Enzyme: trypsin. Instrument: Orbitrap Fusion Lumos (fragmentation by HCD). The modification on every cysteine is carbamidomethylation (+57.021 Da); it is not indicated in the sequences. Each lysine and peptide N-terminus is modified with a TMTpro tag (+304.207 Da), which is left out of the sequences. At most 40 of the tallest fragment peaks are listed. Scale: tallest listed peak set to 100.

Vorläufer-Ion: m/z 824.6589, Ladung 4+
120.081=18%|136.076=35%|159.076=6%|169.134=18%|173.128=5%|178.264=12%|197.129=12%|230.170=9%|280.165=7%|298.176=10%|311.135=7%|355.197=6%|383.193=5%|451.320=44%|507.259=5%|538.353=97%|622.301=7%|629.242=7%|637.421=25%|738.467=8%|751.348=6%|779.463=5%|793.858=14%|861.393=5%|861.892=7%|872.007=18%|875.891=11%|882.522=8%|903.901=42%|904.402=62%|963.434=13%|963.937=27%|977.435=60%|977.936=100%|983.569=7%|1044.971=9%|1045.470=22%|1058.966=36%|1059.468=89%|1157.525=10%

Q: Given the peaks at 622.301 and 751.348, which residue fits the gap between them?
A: The difference is 129.047, which corresponds to glutamate (E), residue mass 129.043.

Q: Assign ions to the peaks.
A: 120.081 = immonium F, 136.076 = immonium Y, 159.076 = internal TG, 169.134 = internal PV-CO, 197.129 = internal PV, 280.165 = internal PVT-H2O, 298.176 = internal PVT, 355.197 = internal PVTG, 451.320 = y1, 507.259 = internal FYPV, 538.353 = y2, 622.301 = b3, 637.421 = y3, 738.467 = y4, 751.348 = b4, 793.858 = b10^2+, 882.522 = y6, 903.901 = b12^2+, 904.402 = b12^2+ M+1, 977.435 = b13^2+, 977.936 = b13^2+ M+1, 983.569 = y7, 1058.966 = b14^2+, 1059.468 = b14^2+ M+1

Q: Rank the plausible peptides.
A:
1. SDDEIRYECNYGFYPVTGSTVSK (prob. 99%)

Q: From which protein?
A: Complement factor H (Cfh, P06909), residues 286 to 308 (other genes whose proteins hold it: 1).

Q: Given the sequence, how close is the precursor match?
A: The computed m/z is 824.6573; the error is therefore +2.0 ppm.

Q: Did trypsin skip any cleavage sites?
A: 1 skipped, after R6.

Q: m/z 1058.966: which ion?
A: m/z 1058.966 is assigned as b14^2+, that is, the first 14 residues (SDDEIRYECNYGFY), charge 2+.